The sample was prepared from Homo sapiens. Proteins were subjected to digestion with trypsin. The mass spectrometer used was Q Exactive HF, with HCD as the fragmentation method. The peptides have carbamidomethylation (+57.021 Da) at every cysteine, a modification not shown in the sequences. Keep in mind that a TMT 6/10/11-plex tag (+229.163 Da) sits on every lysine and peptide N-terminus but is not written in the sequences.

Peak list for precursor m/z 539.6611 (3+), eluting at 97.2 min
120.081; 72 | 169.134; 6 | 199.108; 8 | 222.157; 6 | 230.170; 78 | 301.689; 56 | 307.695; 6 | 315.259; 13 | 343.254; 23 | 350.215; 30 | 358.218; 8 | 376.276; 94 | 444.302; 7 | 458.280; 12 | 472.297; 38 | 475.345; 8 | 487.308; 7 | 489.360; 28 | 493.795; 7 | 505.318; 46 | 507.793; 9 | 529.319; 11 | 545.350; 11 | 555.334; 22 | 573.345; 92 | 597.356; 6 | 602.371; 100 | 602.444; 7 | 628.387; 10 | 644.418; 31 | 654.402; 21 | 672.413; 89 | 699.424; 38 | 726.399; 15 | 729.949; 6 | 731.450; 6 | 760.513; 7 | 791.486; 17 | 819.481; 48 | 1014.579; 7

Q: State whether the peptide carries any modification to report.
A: Nope.

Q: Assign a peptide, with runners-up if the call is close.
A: LETVFVPPEK (99%)

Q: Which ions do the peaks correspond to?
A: 602.371 = y3; 376.276 = y1; 573.345 = b3; 672.413 = b4; 230.170 = cleaved tag; 120.081 = immonium F; 301.689 = y3 2+; 819.481 = b5; 505.318 = y2; 699.424 = y4; 472.297 = b2; 644.418 = a4; 350.215 = y4 2+; 343.254 = b1; 555.334 = b3-H2O; 654.402 = b4-H2O; 791.486 = a5; 315.259 = a1; 545.350 = a3; 444.302 = a2; 487.308 = y2-H2O

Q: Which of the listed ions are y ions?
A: y1, y2, y3 and y4.